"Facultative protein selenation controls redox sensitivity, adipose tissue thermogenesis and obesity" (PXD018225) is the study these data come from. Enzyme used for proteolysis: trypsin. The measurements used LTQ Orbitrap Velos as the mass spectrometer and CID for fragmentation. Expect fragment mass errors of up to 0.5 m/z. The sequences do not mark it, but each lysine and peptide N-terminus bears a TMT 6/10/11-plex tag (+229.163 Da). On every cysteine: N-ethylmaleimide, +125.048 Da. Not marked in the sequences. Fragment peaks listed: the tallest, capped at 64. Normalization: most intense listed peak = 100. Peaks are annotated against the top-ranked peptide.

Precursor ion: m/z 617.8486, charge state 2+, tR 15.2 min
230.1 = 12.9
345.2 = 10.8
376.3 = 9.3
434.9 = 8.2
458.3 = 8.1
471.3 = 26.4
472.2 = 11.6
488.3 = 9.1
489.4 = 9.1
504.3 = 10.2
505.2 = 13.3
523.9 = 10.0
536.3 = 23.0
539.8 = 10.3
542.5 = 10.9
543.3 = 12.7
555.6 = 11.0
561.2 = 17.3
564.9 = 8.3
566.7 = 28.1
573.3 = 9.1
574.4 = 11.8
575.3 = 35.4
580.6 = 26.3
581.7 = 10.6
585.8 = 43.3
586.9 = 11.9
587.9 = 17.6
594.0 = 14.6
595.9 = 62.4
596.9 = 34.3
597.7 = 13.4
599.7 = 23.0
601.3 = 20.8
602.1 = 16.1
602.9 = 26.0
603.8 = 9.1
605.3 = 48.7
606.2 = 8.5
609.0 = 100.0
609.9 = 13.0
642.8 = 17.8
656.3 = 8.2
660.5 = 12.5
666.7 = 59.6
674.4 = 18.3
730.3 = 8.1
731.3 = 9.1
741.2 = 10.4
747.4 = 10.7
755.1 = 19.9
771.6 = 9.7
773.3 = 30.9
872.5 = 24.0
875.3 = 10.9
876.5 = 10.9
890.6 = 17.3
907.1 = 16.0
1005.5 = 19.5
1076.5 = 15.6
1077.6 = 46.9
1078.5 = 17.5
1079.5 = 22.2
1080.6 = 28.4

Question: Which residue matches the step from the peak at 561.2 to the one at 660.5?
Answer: Delta = 99.3; match: valine (V) (residue mass 99.1).

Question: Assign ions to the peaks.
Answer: 561.2 (y5), 660.5 (y6 +V), 890.6 (y8 +TE), 345.2 (b1 +D), 575.3 (b3 +TE), 674.4 (b4 +V), 773.3 (b5 +V), 872.5 (b6 +V), 543.3 (y5-H2O), 656.3 (b4-H2O), 609.0 (p-H2O++)

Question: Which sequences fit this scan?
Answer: DTEVVVTSR
Certainty: 0.98

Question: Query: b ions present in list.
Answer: b1, b3, b4, b5 and b6.

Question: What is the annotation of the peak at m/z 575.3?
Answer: The ion at m/z 575.3 is b3, corresponding to the first 3 residues (DTE), charge 1+.

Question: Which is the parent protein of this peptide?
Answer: Twinkle mtDNA helicase (Twnk, Q8CIW5), residues 258 to 266.